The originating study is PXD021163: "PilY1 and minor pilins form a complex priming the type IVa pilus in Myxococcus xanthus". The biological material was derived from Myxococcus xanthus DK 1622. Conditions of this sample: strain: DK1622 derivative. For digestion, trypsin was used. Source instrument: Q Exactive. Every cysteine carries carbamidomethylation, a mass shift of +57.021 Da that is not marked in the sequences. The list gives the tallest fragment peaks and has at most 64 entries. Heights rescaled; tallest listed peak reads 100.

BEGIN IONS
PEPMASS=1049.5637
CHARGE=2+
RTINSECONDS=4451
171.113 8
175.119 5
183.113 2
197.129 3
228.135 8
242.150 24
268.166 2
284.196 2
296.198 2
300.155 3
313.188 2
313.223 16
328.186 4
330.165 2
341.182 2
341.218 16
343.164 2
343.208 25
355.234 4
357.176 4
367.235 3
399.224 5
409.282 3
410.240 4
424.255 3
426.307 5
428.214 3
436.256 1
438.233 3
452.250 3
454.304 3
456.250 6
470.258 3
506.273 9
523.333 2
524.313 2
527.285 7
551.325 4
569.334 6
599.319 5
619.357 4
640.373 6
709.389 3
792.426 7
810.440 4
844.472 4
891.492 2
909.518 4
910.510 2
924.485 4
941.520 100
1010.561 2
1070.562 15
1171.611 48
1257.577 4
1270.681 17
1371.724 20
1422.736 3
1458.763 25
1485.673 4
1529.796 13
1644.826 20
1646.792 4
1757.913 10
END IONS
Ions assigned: 175.119 -> y1 +R, 343.208 -> y3 +PA, 506.273 -> y4 +Y, 619.357 -> y5 +L, 844.472 -> y7 +PQ, 941.520 -> y8 +P, 1070.562 -> y9 +E, 1171.611 -> y10 +T, 1270.681 -> y11 +V, 1371.724 -> y12 +T, 1458.763 -> y13 +S, 1529.796 -> y14 +A, 1644.826 -> y15 +D, 1757.913 -> y16 +L, 171.113 -> b2 +LG, 242.150 -> b3 +A, 341.218 -> b4 +V, 454.304 -> b5 +L, 569.334 -> b6 +D, 640.373 -> b7 +A, 924.485 -> y8-NH3, 551.325 -> b6-H2O, 709.389 -> b8-H2O, 810.440 -> b9-H2O, 1010.561 -> b11-H2O, 313.223 -> a4, 426.307 -> a5, 228.135 -> internal GAV, 284.196 -> internal AVL, 300.155 -> internal LDA, 328.186 -> internal VLD, 330.165 -> internal VTE, 399.224 -> internal AVLD, 436.256 -> internal PPQL, 599.319 -> internal PPQLY
Sequences that fit:
  LGAVLDASTVTEPPQLYPAR [very strong, 99%]
PTMs: none | Monoisotopic mass: 2097.1106 Da | Intensity explained: 83% | Cleavages seen: 16 of 19 | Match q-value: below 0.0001 | Protein: 28 kDa outer membrane protein (MXAN_7203, Q1CWA7) | Location: 195-214 | Organism: Myxococcus xanthus | Residues whose order the peaks leave open: L1-G2, P14-Q15, P18-A19